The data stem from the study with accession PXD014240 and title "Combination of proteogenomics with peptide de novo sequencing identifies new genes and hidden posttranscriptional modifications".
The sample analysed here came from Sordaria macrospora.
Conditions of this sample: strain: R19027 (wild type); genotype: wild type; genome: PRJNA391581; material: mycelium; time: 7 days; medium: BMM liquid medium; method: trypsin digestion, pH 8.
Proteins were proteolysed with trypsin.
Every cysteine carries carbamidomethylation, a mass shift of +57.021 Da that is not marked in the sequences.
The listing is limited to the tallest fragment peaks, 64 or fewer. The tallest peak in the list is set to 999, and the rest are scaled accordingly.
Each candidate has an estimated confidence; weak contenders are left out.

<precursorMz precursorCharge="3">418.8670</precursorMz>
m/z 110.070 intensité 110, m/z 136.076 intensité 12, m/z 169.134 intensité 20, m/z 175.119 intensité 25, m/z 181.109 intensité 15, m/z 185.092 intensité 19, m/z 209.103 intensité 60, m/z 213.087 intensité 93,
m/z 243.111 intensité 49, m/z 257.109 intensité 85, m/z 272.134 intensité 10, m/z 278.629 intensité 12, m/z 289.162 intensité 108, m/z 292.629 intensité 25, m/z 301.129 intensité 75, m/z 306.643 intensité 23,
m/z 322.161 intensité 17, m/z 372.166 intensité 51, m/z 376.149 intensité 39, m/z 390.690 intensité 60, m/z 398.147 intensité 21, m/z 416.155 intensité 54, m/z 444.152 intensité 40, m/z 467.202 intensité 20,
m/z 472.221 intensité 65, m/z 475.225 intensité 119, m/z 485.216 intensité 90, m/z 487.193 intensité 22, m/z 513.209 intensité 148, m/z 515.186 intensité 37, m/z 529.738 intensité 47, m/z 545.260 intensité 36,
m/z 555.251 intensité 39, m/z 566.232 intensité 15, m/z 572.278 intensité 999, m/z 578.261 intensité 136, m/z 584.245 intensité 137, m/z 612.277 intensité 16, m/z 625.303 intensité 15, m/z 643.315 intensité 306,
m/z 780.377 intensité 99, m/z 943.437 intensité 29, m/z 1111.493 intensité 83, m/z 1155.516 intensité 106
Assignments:
y5: 572.278
y6: 643.315
internal PDYH: 513.209
internal PDYHA: 584.245
y10²⁺: 578.261
Imm-H: 110.070
y2: 289.162
y10: 1155.516
internal PD: 213.087
internal YH: 301.129
y8²⁺: 472.221
internal HA: 209.103
b7²⁺: 390.690
internal DYH: 416.155
internal YHA: 372.166
y9²⁺: 529.738
internal PDY: 376.149
y5-NH3: 555.251
y8: 943.437
y1: 175.119
b5²⁺: 306.643
internal DYHA: 487.193
a2: 169.134
internal PD-CO: 185.092
y6²⁺: 322.161
b5: 612.277
internal HA-CO: 181.109
y6-H2O: 625.303
Imm-Y: 136.076
y2-NH3: 272.134
Putative peptide: VPDYHAPGENR 99%
Modifications: none | Explained intensity: 80% | Bonds covered: 8 of 10 | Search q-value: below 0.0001 | Measured neutral mass: 1253.579 Da | Residues whose order the peaks leave open: Y4-H5, G8-E9